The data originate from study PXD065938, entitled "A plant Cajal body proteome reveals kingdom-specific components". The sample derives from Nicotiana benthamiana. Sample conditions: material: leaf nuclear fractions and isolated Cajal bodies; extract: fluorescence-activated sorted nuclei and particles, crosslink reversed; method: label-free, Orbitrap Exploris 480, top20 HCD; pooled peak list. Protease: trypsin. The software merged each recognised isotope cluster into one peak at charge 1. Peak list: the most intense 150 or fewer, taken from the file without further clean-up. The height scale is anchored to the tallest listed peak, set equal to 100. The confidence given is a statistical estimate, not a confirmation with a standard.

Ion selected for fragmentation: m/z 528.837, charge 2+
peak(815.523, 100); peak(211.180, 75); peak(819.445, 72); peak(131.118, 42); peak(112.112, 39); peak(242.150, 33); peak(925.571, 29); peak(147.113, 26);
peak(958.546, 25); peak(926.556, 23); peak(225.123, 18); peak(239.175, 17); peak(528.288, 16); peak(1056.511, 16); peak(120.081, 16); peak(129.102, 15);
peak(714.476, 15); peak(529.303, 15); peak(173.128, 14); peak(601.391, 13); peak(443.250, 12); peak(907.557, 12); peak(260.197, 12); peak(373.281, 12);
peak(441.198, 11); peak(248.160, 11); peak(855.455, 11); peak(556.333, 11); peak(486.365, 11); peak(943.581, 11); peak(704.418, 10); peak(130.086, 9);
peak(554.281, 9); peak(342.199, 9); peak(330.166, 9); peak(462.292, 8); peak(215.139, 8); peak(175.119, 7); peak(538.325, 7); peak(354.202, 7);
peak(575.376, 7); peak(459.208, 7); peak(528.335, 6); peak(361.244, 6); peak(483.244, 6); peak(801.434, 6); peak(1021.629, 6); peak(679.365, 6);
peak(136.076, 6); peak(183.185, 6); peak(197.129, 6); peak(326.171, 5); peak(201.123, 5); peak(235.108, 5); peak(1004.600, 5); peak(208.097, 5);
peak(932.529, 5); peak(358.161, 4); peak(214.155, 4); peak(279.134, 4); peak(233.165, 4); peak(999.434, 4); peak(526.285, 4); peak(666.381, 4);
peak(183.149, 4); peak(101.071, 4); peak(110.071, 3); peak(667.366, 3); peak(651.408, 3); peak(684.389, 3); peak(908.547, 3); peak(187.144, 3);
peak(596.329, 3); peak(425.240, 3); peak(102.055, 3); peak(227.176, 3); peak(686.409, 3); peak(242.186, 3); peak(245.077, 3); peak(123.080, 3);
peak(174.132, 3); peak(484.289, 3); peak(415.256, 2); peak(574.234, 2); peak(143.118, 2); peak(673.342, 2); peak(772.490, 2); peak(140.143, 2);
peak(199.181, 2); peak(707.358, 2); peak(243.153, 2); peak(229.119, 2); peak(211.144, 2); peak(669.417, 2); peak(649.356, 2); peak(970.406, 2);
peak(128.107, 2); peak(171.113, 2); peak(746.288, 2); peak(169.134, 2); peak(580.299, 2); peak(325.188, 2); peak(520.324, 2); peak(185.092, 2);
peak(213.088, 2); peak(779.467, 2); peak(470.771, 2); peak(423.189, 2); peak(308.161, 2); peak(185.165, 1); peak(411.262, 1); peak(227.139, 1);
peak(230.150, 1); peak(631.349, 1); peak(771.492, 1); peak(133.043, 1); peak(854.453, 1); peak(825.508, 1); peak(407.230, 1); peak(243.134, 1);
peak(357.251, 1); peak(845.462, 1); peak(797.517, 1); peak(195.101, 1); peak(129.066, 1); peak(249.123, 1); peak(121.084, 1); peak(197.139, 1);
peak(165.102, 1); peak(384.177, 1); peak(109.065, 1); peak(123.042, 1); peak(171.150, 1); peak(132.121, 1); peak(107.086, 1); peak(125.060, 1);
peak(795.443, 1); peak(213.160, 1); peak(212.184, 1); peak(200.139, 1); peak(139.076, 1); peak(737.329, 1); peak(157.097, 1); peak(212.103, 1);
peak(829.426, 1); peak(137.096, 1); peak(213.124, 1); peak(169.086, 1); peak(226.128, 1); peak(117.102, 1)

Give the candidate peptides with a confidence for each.
LQTLDILLK (confident, 99%)

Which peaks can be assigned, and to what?
101.071 → imm(Q)
129.102 → y1-H2O
130.086 → y1-NH3
147.113 → y1
214.155 → a2
225.123 → b2-NH3
226.128 → b2-NH3 isotope
242.150 → b2
242.186 → y2-H2O
243.153 → b2 isotope
260.197 → y2
325.188 → b3-H2O
326.171 → b3-NH3
330.166 → int. TLD
342.199 → int. LDI
373.281 → y3
443.250 → int. TLDI
486.365 → y4
520.324 → precursor-NH3++
554.281 → b5-NH3
601.391 → y5
666.381 → b6-H2O
667.366 → b6-NH3
684.389 → b6
714.476 → y6
779.467 → b7-H2O
797.517 → y7-H2O
815.523 → y7
925.571 → y8-H2O
926.556 → y8-NH3
943.581 → y8

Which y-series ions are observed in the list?
y1, y2, y3, y4, y5, y6, y7 and y8.